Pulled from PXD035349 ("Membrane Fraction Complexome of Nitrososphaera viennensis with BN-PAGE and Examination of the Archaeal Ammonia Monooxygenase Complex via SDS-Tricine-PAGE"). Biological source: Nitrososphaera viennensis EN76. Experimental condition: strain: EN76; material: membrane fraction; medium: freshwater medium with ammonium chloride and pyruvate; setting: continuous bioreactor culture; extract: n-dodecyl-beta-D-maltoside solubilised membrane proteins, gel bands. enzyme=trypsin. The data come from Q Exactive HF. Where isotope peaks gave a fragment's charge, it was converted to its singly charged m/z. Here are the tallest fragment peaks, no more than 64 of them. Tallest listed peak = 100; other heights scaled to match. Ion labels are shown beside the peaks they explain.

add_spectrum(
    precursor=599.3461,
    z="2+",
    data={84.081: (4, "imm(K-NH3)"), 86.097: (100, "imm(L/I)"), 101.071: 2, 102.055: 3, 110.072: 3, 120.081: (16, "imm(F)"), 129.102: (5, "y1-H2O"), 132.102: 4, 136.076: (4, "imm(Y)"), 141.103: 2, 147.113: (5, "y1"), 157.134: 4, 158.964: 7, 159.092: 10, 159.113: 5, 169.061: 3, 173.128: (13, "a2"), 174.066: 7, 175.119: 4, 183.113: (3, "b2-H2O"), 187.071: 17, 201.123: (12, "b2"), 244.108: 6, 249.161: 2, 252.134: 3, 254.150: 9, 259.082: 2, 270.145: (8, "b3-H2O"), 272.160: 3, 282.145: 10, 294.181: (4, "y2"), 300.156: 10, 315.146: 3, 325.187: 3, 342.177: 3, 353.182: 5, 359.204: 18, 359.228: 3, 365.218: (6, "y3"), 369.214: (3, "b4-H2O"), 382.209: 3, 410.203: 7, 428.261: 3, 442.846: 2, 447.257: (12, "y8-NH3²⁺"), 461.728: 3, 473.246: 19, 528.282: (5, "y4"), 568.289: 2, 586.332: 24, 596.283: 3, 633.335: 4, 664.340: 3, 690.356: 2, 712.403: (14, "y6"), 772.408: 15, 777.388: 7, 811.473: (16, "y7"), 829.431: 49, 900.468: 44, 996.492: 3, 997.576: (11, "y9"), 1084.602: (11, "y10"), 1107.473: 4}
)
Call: ISSVVIAYAFK, 99%
PTMs: none
Formula: C58H92N12O15
Theoretical neutral mass: 1196.6805 Da
Precursor mass error: -2.4 ppm
Backbone bonds with an ion: 8 of 10
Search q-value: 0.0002